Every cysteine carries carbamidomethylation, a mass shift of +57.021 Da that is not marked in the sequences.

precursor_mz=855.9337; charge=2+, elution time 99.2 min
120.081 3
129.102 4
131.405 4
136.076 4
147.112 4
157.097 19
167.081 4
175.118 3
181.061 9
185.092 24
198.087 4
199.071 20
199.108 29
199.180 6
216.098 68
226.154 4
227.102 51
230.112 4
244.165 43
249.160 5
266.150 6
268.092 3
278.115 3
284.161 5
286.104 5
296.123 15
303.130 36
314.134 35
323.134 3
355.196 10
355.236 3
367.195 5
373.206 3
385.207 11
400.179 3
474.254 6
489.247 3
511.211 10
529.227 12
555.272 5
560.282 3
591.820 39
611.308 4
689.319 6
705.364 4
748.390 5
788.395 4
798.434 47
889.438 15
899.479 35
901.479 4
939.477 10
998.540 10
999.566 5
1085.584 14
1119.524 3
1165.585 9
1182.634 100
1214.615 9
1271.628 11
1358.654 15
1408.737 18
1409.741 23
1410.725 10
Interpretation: SQSPEPSVTPNLTEPK - high
Calculated mass: 1709.8472 Da | Error: +3.3 ppm | Matched intensity: 81% | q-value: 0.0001
Fragment matches: 147.11 -> y1 +K; 244.17 -> y2 +P; 373.21 -> y3 +E; 474.25 -> y4 +T; 798.43 -> y7 +PNL; 899.48 -> y8 +T; 998.54 -> y9 +V; 1085.58 -> y10 +S; 1182.63 -> y11 +P; 591.82 -> y11 2+; 1408.74 -> y13 +PE; 748.39 -> y14 2+ +S; 216.10 -> b2 +SQ; 303.13 -> b3 +S; 400.18 -> b4 +P; 529.23 -> b5 +E; 129.10 -> y1-H2O; 226.15 -> y2-H2O; 355.20 -> y3-H2O; 198.09 -> b2-H2O; 199.07 -> b2-NH3; 286.10 -> b3-NH3; 511.21 -> b5-H2O; 157.10 -> int SP-CO; 167.08 -> int SP-H2O; 185.09 -> int SP; 199.11 -> int TP; 227.10 -> int PE; 266.15 -> int PSV-H2O; 284.16 -> int PSV; 296.12 -> int SPE-H2O; 314.13 -> int SPE; 385.21 -> int PSVT; 555.27 -> int PNLTE; 1409.74 -> y13 13C

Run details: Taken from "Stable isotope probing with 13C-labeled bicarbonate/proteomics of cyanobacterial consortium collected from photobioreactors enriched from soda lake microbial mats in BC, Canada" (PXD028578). Conditions of this sample: organism: cyanobacterial consortium (Candidatus Phormidium alkaliphilum with heterotrophic bacteria); material: cell pellet; treatment: 13C-bicarbonate (2% 13C); setting: stirred photobioreactor, 16:8 h light:dark. The sample was digested using trypsin. Instrument: Q Exactive; fragmentation: HCD.